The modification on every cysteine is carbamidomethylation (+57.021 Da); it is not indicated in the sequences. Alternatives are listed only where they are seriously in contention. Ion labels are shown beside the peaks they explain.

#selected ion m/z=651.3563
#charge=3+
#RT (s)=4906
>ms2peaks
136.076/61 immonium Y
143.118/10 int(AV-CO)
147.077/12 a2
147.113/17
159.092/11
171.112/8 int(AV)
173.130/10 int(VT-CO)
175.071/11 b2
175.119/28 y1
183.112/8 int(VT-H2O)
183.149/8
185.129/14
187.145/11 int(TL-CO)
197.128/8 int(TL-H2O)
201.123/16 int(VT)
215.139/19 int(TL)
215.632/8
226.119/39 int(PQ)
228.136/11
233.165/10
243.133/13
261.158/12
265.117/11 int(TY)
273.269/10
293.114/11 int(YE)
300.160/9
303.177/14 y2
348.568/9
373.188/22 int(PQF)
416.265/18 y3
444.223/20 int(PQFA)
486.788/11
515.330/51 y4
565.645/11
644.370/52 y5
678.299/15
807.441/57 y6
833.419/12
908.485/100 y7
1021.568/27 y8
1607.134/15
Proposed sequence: SSPQFAVTLLTYEVLQR
Estimated confidence: very high, 99%
Close rivals: none found
Modified residues: none | Chemical formula: C89H142N22O27 | Calculated monoisotopic mass: 1951.0415 Da | Explained intensity: 76% | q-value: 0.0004 | Order taken from the database: P3-L9

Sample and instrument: Proteins were proteolysed with trypsin. Fragmentation mode: HCD.